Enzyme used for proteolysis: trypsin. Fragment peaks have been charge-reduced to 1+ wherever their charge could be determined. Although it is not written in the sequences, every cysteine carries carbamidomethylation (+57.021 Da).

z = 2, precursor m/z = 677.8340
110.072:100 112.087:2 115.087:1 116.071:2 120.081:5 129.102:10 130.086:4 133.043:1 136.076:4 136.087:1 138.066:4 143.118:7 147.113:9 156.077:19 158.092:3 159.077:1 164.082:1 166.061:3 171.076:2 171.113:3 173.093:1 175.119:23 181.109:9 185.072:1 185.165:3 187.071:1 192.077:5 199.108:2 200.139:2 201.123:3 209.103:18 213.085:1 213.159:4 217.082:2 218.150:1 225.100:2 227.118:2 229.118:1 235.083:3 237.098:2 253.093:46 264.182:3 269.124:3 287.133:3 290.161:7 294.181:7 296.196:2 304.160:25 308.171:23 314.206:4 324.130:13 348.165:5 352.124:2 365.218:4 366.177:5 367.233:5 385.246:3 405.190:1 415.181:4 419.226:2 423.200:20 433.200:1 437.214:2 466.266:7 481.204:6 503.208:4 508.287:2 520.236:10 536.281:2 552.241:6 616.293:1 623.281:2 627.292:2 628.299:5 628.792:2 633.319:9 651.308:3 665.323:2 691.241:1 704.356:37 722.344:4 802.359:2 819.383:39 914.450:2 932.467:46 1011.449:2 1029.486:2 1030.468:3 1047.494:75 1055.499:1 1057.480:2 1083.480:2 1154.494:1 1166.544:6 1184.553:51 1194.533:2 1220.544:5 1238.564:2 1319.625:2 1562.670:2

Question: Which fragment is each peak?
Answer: y1 175.119, y2 304.160, y3 433.200, y4 520.236, y5 633.319, y6 704.356, y7 819.383, y8 932.467, y9 1047.494, y10 1184.553, y11^2 628.299, b2 171.113, b3 308.171, b4 423.200, b5 536.281, b6 651.308, b7 722.344, y1-NH3 158.092, y2-NH3 287.133, y4-NH3 503.208, y5-NH3 616.293, y7-NH3 802.359, y8-H2O 914.450, y9-H2O 1029.486, y9-NH3 1030.468, y10-H2O 1166.544, y11-NH3 1238.564, b3-H2O 290.161, b4-H2O 405.190, a2 143.118, a5 508.287, internal DA-CO 159.077, internal AH-CO 181.109, internal DA 187.071, internal IS 201.123, internal AH 209.103, internal SE 217.082, internal HD-CO 225.100, internal DI 229.118, internal HD 253.093, internal AHD 324.130, internal HDI 366.177, internal DIDA 415.181, internal AHDI 437.214, internal HDID 481.204, Imm-H 110.072, Imm-R-NH3 112.087

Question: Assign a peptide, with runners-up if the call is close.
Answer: VAHDIDAISEER
Assignment confidence: 99%